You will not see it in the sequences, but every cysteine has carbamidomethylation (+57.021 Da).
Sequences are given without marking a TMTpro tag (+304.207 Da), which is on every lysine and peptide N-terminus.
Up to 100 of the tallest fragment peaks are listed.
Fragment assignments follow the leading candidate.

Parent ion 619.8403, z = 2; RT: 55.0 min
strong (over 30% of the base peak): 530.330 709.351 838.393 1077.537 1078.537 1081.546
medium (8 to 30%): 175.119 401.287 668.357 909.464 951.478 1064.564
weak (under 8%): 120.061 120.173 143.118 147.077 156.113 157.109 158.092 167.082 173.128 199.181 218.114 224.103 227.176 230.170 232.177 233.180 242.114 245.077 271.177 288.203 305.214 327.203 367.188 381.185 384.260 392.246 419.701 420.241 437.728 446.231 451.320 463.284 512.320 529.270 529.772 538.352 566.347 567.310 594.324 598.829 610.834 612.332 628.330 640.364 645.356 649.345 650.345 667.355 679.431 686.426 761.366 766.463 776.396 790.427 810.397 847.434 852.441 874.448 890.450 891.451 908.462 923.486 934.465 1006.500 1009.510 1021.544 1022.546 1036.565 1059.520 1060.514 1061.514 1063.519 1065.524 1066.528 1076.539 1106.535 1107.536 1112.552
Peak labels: y1-H2O at 157.109; y1-NH3 at 158.092; y1 at 175.119; y2-NH3 at 271.177; y2 at 288.203; cleaved tag at 305.214; y3-NH3 at 384.260; b1 at 392.246; y3 at 401.287; b2 at 463.284; y4-H2O at 512.320; y4 at 530.330; b3 at 594.324; precursor-H2O++ at 610.834; y5-NH3 at 628.330; y5 at 645.356; b4 at 709.351; y6 at 776.396; a5 at 810.397; b5 at 838.393; y7 at 847.434; a6 at 923.486; b6 at 951.478; a7 at 1036.565; b7 at 1064.564
Peptide candidates:
1. SAMDELLR	99%
Modified residues: only the fixed ones | Chemical formula: C46[13C]7H92N12[15N]2O17S | Calculated monoisotopic mass: 1237.6661 Da | Cleavages seen: 7 of 7 | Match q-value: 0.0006 | Protein match: Malonyl-CoA decarboxylase, mitochondrial (Mlycd, Q99J39) | Location: 37-44 | Protein's organism: Mus musculus | Order not shown by the fragments: none

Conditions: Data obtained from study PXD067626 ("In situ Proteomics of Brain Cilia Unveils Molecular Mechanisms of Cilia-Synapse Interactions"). This sample is of Mus musculus origin. The sample: extract: streptavidin-enriched biotinylated proteins; fraction: fraction 4. Digestion protease: trypsin. Tandem mass spectra were obtained by HCD.